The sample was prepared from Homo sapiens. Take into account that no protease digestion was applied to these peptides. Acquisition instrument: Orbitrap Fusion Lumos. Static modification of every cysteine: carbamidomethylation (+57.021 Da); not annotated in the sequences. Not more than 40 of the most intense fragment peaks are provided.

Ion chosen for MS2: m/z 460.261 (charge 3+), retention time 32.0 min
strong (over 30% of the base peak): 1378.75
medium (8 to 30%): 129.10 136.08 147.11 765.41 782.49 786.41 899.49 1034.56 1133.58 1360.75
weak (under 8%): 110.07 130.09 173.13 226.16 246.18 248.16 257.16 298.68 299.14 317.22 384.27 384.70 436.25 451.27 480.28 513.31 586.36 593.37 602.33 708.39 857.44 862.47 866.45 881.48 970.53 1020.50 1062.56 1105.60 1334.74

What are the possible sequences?
#1 RVKETGDLYAVK [0.99]

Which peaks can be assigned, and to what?
129.10 → y1-H2O
130.09 → y1-NH3
136.08 → immonium Y
147.11 → y1
246.18 → y2
248.16 → b4-H2O++
257.16 → b4++
298.68 → b5-H2O++
317.22 → y3
384.27 → b3
384.70 → b7-H2O++
480.28 → y4
513.31 → b4
593.37 → y5
708.39 → y6
765.41 → y7
786.41 → b7
866.45 → y8
881.48 → b8-H2O
899.49 → b8
1034.56 → a9
1062.56 → b9
1105.60 → y10-H2O
1133.58 → b10

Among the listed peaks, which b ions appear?
b3, b4, b7, b8, b9 and b10.

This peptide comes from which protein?
Protein kinase C eta type (PRKCH, P24723), residues 373 to 384.

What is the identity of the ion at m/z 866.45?
The annotation at m/z 866.45 is y8, which stands for the last 8 residues (TGDLYAVK), charge 1+.